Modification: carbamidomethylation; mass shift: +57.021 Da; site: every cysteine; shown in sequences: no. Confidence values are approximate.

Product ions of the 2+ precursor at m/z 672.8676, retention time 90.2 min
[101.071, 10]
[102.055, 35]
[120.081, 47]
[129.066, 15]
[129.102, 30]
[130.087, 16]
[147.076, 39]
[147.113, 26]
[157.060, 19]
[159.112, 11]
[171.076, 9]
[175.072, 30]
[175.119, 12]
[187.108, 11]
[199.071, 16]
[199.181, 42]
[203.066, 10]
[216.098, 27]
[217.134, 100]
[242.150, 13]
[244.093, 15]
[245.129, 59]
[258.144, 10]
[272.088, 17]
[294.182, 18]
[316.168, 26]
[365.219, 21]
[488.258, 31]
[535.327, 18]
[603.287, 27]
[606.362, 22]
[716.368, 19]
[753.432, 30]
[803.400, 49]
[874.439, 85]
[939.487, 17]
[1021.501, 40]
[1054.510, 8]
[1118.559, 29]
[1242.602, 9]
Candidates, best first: {"LIPFASLDANQR": "very high, 99%"}
Modifications: none | Molecular formula: C60H97N17O18 | Theoretical neutral mass: 1343.7197 Da | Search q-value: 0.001 | From protein: Bifunctional DNA-directed RNA polymerase subunit beta-beta' (rpoBC, O25806) | Position in protein: 240-251 | Cleavage: one end was not made by the enzyme
What each peak is:
mz,ion
874.439,y8
803.400,y7
120.081,F immonium
199.181,a2
1021.501,y9
488.258,y4
1118.559,y10
603.287,y5
316.168,internal PFA
716.368,y6
175.119,y1
101.071,Q immonium

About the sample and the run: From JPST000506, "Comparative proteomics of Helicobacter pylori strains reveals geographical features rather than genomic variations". Conditions of this sample: organism: Helicobacter pylori. Digestion enzyme: trypsin.